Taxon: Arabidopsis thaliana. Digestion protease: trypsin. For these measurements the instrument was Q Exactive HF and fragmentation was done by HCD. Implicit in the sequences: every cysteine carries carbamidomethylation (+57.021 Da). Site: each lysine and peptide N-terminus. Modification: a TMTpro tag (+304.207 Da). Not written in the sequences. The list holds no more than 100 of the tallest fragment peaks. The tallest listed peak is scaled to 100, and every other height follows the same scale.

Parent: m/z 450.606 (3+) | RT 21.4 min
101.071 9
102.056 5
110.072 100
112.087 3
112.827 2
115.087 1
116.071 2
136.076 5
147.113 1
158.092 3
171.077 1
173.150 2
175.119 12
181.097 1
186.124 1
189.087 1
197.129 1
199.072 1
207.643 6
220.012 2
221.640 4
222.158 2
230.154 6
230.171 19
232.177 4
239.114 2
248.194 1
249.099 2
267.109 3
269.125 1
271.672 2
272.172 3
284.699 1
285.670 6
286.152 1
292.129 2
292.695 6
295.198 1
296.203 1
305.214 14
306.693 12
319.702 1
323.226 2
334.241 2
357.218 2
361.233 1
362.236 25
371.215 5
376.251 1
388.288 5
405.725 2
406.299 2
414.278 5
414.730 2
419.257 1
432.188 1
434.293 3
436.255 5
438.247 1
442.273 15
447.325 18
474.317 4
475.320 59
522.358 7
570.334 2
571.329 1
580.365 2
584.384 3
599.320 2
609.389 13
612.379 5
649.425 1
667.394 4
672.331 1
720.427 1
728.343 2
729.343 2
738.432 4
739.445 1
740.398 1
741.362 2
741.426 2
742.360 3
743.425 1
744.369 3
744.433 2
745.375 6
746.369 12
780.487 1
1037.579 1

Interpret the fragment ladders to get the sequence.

Precursor: m/z 450.606; charge: 3+; neutral mass: 1348.796 Da.

With water plus a proton (19.018) as the starting point, the y ladder from the C-terminus reads:
y2 522.358: +503.340 = tentatively A + K(+304.21), order unknown
y3 609.389: +87.031 = S
y4 738.432: +129.043 = E
The whole peptide (MH+) lies 611.37 above the last y ion, matching unidentified residues

b series (read from the N-terminus; start 1.007, a proton):
b1 362.236: +361.229 = G with the terminal +304.21
b2 475.320: +113.084 = L/I
b3 612.379: +137.059 = H
b4 741.426: +129.047 = E
Taking water and the last b ion from MH+ leaves 590.37 = unidentified residues

Reading, N- to C-terminus: GLHES{503.340} (unresolved stretches are given as masses). Read L as L or I.

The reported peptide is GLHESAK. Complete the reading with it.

AK[+304.2071] accounts for the 503.340 gap (calc. 503.339).
Total: 1348.796 Da calculated, 1348.796 Da from the precursor.

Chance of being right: 95%
Explained peaks: 102.06 -> E immonium, 110.07 -> H immonium, 239.11 -> internal HE-CO, 249.10 -> internal HE-H2O, 267.11 -> internal HE, 305.21 -> intact tag, 306.69 -> b3++, 334.24 -> a1, 362.24 -> b1, 371.22 -> b4++, 405.73 -> b5-H2O++, 414.73 -> b5++, 434.29 -> y1-NH3, 438.25 -> y5++, 447.33 -> a2, 475.32 -> b2, 522.36 -> y2, 584.38 -> a3, 609.39 -> y3, 612.38 -> b3, 720.43 -> y4-H2O, 738.43 -> y4, 741.43 -> b4